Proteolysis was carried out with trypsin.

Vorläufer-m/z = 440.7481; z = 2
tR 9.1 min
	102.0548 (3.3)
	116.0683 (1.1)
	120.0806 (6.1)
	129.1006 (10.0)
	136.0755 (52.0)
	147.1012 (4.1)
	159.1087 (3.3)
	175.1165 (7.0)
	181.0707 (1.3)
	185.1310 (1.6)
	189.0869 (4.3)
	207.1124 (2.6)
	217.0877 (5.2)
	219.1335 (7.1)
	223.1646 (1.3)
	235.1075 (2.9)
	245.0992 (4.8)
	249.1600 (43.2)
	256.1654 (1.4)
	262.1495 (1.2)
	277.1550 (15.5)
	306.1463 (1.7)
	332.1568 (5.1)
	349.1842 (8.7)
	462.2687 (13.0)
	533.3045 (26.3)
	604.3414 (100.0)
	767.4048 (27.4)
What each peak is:
175.1165 → y1
262.1495 → y2
349.1842 → y3
462.2687 → y4
533.3045 → y5
604.3414 → y6
767.4048 → y7
277.1550 → b2
332.1568 → y3-NH3
249.1600 → a2
207.1124 → YA-CO internal
235.1075 → YA internal
256.1654 → AAI internal
306.1463 → YAA internal
136.0755 → immonium Y
Sequence: LYAAISSR (confident, 99%)
Precursor error: +0.3 ppm; Explained intensity: 85%; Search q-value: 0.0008; Neutral mass: 879.482 Da; Order taken from the database: none